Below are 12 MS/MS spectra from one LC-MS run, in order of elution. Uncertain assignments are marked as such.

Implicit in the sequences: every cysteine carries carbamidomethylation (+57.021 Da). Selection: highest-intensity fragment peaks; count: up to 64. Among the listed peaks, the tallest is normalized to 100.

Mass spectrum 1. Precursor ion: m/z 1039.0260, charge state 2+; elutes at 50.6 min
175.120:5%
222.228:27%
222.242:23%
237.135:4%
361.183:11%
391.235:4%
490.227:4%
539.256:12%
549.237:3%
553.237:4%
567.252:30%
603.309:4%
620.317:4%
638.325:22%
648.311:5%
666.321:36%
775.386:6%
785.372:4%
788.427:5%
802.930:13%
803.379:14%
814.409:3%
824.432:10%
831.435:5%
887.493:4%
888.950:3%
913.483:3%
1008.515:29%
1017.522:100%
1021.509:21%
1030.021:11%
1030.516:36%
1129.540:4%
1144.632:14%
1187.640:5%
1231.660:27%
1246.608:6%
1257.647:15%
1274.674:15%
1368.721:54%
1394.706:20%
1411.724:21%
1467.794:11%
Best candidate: LSGGDHVHSGTVVGK[Carbamyl]LEGER
Conf.: 90%
Other possibilities: none
Elemental formula: C86H141N29O31 | Cleavages seen: 10 of 19 | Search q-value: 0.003 | Stretches of unproven order: L1-D5, G10-V13, G14-K15, G18-E19
Labelled peaks: 175.120 is y1; 237.135 is int HV; 361.183 is y3; 490.227 is y4; 539.256 is a6; 549.237 is b6-H2O; 567.252 is b6; 603.309 is y5; 638.325 is a7; 648.311 is b7-H2O; 666.321 is b7; 775.386 is a8; 785.372 is b8-H2O; 803.379 is b8; 814.409 is y7-NH3; 824.432 is y15++; 831.435 is y7; 913.483 is y8-NH3; 1030.021 is parent-H2O++; 1030.516 is parent-NH3++; 1129.540 is b12-H2O; 1187.640 is y11; 1246.608 is b13; 1257.647 is y12-NH3; 1274.674 is y12; 1394.706 is y13-NH3; 1411.724 is y13

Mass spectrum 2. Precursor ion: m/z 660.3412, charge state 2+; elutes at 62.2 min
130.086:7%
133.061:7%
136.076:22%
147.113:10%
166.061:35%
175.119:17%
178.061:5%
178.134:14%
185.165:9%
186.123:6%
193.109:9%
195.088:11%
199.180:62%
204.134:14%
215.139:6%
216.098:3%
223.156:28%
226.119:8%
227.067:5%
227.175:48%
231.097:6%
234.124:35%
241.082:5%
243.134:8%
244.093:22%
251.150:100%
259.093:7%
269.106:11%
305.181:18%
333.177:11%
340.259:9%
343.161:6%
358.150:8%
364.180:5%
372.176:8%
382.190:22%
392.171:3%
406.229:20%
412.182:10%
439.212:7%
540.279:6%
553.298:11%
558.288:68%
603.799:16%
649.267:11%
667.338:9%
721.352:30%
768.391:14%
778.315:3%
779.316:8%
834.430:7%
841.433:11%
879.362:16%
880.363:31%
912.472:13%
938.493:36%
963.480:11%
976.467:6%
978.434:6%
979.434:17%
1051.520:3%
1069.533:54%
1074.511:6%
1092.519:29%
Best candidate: LLLVTEGAEGCR isolated at M+2
Conf.: 75%
Other possibilities: none
Labelled peaks: 175.119 is y1; 199.180 is a2; 227.175 is b2; 340.259 is b3; 392.171 is y3; 649.267 is y6; 778.315 is y7; 779.316 is y7 13C; 879.362 is y8; 880.363 is y8 13C; 978.434 is y9; 979.434 is y9 13C

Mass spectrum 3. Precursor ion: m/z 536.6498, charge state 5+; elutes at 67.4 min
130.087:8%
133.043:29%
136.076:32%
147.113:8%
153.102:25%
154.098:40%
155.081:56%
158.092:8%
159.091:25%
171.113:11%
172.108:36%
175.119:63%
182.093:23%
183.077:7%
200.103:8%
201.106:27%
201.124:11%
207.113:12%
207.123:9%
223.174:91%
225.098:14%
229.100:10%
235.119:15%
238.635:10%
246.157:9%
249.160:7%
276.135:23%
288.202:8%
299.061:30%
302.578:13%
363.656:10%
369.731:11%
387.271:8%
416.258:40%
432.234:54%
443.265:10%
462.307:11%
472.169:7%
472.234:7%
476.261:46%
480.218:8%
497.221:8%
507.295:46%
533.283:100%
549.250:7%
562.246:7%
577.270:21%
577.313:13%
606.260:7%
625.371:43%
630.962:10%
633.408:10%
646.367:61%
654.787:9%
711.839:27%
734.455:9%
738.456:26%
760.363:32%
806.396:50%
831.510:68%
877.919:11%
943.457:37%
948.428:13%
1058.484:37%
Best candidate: QAPMCTVHSFPHNIDHCLTWAR isolated at M+1
Conf.: 99%
Other possibilities: none
Elemental formula: C116H172N36O32S3 | Cleavages seen: 12 of 21 | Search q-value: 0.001 | Stretches of unproven order: Q1-A2, P3-V7, H8-F10, H12-I14
Labelled peaks: 133.043 is imm. C(cam); 158.092 is y1-NH3; 159.091 is imm. W; 172.108 is a2; 175.119 is y1; 182.093 is b2-H2O; 183.077 is b2-NH3; 200.103 is b2; 246.157 is y2; 432.234 is y3; 472.234 is y7++; 480.218 is int HNID; 533.283 is y4; 577.270 is int PHNID; 630.962 is y15+++; 646.367 is y5; 711.839 is y11++; 760.363 is y12++; 806.396 is y6; 943.457 is y7; 1058.484 is y8

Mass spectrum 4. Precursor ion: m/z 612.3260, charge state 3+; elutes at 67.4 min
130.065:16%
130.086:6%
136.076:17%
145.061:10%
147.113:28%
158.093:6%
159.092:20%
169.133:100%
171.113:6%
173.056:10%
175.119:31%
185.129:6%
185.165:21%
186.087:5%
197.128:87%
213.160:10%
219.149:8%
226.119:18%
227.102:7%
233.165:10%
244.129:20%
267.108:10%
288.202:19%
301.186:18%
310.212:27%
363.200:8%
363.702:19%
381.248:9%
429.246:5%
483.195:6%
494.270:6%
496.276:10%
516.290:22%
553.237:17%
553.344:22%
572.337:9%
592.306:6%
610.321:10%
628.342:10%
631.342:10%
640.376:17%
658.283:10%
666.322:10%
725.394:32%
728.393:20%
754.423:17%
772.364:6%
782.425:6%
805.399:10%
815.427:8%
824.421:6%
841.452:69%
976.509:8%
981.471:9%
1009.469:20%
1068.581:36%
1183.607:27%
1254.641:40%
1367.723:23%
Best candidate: N[Deamidated]GVPVIADGGISNSGHIVK
Conf.: 90%
Other possibilities: none
Elemental formula: C79H131N23O27 | Cleavages seen: 12 of 18 | Protein match: Inosine-5'-monophosphate dehydrogenase (KK1_044882, A0A151QVG2) | Protein's organism: Cajanus cajan | Stretches of unproven order: N1-G2, P4-V5, G10-I11, G15-V18
Labelled peaks: 130.086 is y1-NH3; 145.061 is a2; 147.113 is y1; 173.056 is b2; 244.129 is a3; 310.212 is int PVI; 381.248 is int PVIA; 496.276 is int PVIAD; 553.344 is y5; 592.306 is y12++; 640.376 is y6; 725.394 is y15-NH3++; 754.423 is y7; 782.425 is y16++; 824.421 is b9; 841.452 is y8; 976.509 is b11-H2O; 1068.581 is y11; 1183.607 is y12; 1254.641 is y13; 1367.723 is y14

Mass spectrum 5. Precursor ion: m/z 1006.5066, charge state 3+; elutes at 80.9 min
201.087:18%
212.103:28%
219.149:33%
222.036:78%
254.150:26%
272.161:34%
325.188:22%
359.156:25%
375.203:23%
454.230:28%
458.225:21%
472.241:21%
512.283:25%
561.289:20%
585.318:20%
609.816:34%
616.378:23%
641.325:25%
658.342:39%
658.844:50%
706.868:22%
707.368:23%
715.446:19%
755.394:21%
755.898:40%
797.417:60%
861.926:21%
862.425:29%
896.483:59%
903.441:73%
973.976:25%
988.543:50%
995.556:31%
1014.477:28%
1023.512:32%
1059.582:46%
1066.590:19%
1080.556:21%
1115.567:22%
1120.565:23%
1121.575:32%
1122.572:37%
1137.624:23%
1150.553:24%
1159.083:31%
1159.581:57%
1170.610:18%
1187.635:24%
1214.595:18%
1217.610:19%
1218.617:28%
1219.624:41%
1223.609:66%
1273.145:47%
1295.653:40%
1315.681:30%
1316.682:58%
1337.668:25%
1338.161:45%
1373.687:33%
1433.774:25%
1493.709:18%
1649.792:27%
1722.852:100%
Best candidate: IGTAEVESALVSHPQCAEAAVVGVEHEVK isolated at M+1
Conf.: 99%
Other possibilities: none
Elemental formula: C129H210N36O45S | Cleavages seen: 16 of 28 | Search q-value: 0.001 | Protein match: acetate--CoA ligase (KK1_043678, A0A151QY83) | Protein's organism: Cajanus cajan | Stretches of unproven order: I1-T3, A9-L10, S12-H13, P14-E18, G23-V24, H26-K29
Labelled peaks: 254.150 is b3-H2O; 272.161 is b3; 325.188 is b4-H2O; 359.156 is int GTAE; 454.230 is b5-H2O; 472.241 is b5; 512.283 is y4; 641.325 is y5; 797.417 is y7; 861.926 is y16++; 862.425 is y16++ 13C; 896.483 is y8; 973.976 is y18++; 995.556 is y9; 1023.512 is y19++; 1066.590 is y10; 1115.567 is y21++; 1137.624 is y11; 1159.083 is y22++; 1159.581 is y22++ 13C; 1214.595 is y23-H2O++; 1223.609 is y23++; 1273.145 is y24++; 1337.668 is y25++; 1338.161 is y25++ 13C; 1722.852 is y16

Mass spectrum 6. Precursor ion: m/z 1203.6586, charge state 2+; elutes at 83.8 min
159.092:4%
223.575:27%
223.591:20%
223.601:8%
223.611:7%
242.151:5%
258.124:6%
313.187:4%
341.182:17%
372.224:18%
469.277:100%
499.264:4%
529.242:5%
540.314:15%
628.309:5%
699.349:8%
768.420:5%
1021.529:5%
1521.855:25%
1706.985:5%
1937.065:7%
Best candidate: AAVAWEAGKPLSIETIEVAPPQK isolated at M+1
Conf.: 90%
Other possibilities: none
Elemental formula: C110H177N27O33 | Cleavages seen: 10 of 22 | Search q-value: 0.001 | Protein match: alcohol dehydrogenase (KK1_020941, A0A151UBN7) | Protein's organism: Cajanus cajan | Stretches of unproven order: A1-V3, G8-K9, P10-I16, E17-V18, P21-K23
Labelled peaks: 159.092 is imm. W; 242.151 is b3; 258.124 is int AW; 313.187 is b4; 372.224 is y3; 469.277 is y4; 499.264 is b5; 540.314 is y5; 628.309 is b6; 699.349 is b7; 768.420 is y7; 1521.855 is y14; 1706.985 is y16

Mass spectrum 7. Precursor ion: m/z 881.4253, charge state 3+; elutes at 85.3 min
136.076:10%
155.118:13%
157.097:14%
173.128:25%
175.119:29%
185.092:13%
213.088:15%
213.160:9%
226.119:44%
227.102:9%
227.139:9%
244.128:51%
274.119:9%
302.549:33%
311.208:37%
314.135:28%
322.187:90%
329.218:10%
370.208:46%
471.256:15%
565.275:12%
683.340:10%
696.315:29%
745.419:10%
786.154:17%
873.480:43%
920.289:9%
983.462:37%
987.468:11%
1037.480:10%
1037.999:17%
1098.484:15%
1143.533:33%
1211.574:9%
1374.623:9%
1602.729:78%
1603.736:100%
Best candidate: VGSIPDTPSGKPMYLDTSVMGADFR isolated at M+1
Conf.: 90%
Other possibilities: none
Elemental formula: C115H181N29O38S2 | Cleavages seen: 11 of 24 | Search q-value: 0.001 | Protein match: L-ascorbate oxidase isogeny (KK1_021699, A0A151TLZ5) | Protein's organism: Cajanus cajan | Stretches of unproven order: V1-G2, I4-K11, P12-M13, T17-V19, G21-D23
Labelled peaks: 136.076 is imm. Y; 157.097 is b2; 175.119 is y1; 185.092 is int PS; 213.088 is int PD; 226.119 is b3-H2O; 244.128 is b3; 314.135 is int PDT; 322.187 is y2; 370.208 is int PSGK; 565.275 is y5; 696.315 is y6; 983.462 is y9; 1098.484 is y10; 1211.574 is y11; 1374.623 is y12; 1602.729 is y14; 1603.736 is y14 13C

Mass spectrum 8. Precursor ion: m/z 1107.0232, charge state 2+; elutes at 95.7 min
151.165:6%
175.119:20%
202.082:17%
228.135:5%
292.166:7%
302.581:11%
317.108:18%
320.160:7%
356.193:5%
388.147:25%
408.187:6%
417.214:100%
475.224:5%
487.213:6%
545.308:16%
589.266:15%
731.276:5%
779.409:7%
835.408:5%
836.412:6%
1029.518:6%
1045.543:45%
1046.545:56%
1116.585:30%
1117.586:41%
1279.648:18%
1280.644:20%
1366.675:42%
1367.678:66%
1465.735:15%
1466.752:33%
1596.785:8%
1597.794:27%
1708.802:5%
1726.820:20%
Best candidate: NSDAVEMVSYAPLFVNANDR isolated at M+1
Conf.: 99%
Other possibilities: none
Elemental formula: C95H146N26O33S | Cleavages seen: 14 of 19 | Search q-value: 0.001 | Protein match: non-reducing end alpha-L-arabinofuranosidase (KK1_018654, A0A151TAK5) | Protein's organism: Cajanus cajan | Stretches of unproven order: N1-S2, P12-L13, F14-V15, A17-D19
Labelled peaks: 175.119 is y1; 202.082 is b2; 317.108 is b3; 388.147 is b4; 475.224 is y4; 487.213 is b5; 589.266 is y5; 835.408 is y7; 836.412 is y7 13C; 1045.543 is y9; 1046.545 is y9 13C; 1116.585 is y10; 1117.586 is y10 13C; 1279.648 is y11; 1280.644 is y11 13C; 1366.675 is y12; 1367.678 is y12 13C; 1465.735 is y13; 1596.785 is y14; 1597.794 is y14 13C; 1708.802 is y15-NH3

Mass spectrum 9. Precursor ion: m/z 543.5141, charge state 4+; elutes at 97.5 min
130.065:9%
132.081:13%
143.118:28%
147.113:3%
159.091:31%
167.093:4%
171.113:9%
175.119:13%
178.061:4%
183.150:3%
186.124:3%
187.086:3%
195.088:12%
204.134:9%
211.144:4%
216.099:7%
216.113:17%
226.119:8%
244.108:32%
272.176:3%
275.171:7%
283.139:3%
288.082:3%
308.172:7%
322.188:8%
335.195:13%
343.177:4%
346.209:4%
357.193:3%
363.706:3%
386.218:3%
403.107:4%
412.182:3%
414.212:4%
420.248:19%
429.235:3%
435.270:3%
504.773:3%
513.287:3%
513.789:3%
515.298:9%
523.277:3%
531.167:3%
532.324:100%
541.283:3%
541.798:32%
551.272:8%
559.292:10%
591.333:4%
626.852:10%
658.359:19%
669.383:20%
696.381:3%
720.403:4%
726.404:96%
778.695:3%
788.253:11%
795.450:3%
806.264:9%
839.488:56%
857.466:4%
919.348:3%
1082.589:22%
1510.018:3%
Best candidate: AGSMDN[Deamidated]GDGIAVGWLGHPIFR
Conf.: 90%
Other possibilities: none
Elemental formula: C96H143N27O29S | Cleavages seen: 13 of 20 | Protein match: Photosystem II CP47 reaction center protein (psbB, A0A1D8DAV3) | Protein's organism: Cajanus cajan | Stretches of unproven order: A1-S3, M4-G9
Labelled peaks: 143.118 is int GI-CO; 159.091 is imm. W; 167.093 is int GH-CO; 171.113 is int GI; 175.119 is y1; 183.150 is int PI-CO; 195.088 is int GH; 211.144 is int PI; 216.099 is b3; 216.113 is int GW-CO; 244.108 is int GW; 288.082 is int DN[Deamidated]G; 308.172 is int LGH; 322.188 is y2; 335.195 is y5++; 343.177 is int VGW; 357.193 is int GWL; 363.706 is y6++; 403.107 is int DN[Deamidated]GD; 414.212 is int AVGW; 420.248 is y7++; 435.270 is y3; 504.773 is y8-NH3++; 513.287 is y8++; 513.789 is y8++ 13C; 515.298 is y4-NH3; 532.324 is y4; 541.798 is y9++; 591.333 is y10++; 626.852 is y11++; 669.383 is y5; 726.404 is y6; 788.253 is b9-H2O; 806.264 is b9; 839.488 is y7; 919.348 is b10; 1082.589 is y9

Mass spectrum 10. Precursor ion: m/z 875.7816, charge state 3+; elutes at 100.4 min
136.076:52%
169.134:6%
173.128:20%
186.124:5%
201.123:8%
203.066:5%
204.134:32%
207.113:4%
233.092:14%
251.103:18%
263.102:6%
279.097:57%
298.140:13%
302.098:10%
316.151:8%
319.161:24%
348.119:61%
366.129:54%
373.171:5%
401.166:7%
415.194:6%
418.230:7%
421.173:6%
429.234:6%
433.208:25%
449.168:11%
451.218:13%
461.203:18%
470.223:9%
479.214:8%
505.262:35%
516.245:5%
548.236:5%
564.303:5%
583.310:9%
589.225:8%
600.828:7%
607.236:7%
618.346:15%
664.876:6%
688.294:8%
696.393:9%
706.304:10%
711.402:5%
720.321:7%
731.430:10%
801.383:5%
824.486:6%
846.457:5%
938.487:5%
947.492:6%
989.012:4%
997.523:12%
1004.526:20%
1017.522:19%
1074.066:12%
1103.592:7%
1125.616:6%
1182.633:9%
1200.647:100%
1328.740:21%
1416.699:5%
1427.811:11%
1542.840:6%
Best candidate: no confident match

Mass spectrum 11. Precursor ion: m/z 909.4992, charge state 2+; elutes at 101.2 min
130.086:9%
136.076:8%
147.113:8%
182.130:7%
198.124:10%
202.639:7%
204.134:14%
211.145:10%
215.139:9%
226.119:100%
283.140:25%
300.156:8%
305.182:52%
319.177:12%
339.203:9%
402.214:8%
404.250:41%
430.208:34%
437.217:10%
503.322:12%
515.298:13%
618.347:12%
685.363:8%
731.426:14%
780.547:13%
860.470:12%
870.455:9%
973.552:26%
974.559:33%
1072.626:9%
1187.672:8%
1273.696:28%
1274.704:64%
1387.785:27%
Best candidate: FGPQISNVLELDVVTGK isolated at M+2
Conf.: 99%
Other possibilities: none
Elemental formula: C82H134N20O26 | Cleavages seen: 12 of 16 | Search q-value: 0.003 | Protein match: cytokinin dehydrogenase (KK1_012023, A0A151TFD0) | Protein's organism: Cajanus cajan | Stretches of unproven order: F1-Q4, S6-N7
Labelled peaks: 130.086 is y1-NH3; 147.113 is y1; 198.124 is int PQ-CO; 204.134 is y2; 226.119 is int PQ; 283.140 is int GPQ; 305.182 is y3; 339.203 is int PQI; 402.214 is a4; 404.250 is y4; 430.208 is b4; 503.322 is y5; 618.347 is y6; 731.426 is y7; 860.470 is y8; 973.552 is y9; 974.559 is y9 13C; 1072.626 is y10; 1273.696 is y12; 1274.704 is y12 13C

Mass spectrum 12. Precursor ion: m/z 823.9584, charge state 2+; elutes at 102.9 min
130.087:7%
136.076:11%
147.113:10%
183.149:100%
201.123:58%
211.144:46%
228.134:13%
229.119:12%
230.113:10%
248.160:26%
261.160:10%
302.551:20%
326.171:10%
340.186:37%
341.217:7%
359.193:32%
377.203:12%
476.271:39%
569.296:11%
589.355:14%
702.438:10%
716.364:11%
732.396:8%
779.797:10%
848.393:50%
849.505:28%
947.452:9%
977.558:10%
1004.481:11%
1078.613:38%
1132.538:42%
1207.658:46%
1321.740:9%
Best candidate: DIPLETQFLLVETK isolated at M+1
Conf.: 99%
Other possibilities: none
Elemental formula: C76H124N16O24 | Cleavages seen: 12 of 13 | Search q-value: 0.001 | Protein match: galactinol--sucrose galactosyltransferase (KK1_033506, A0A151RR02) | Protein's organism: Cajanus cajan | Stretches of unproven order: D1-I2
Labelled peaks: 130.087 is y1-NH3; 147.113 is y1; 183.149 is int IP-CO; 201.123 is a2; 211.144 is int IP; 229.119 is b2; 230.113 is int TQ; 248.160 is y2; 261.160 is int FL; 326.171 is b3; 340.186 is int PLE; 359.193 is y3-H2O; 377.203 is y3; 476.271 is y4; 569.296 is int PLETQ; 589.355 is y5; 702.438 is y6; 716.364 is int PLETQF; 849.505 is y7; 977.558 is y8; 1078.613 is y9; 1207.658 is y10

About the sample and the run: The sample under study is from Cajanus cajan. The sample: material: leaf. Enzyme: trypsin. Acquisition instrument: Q Exactive HF.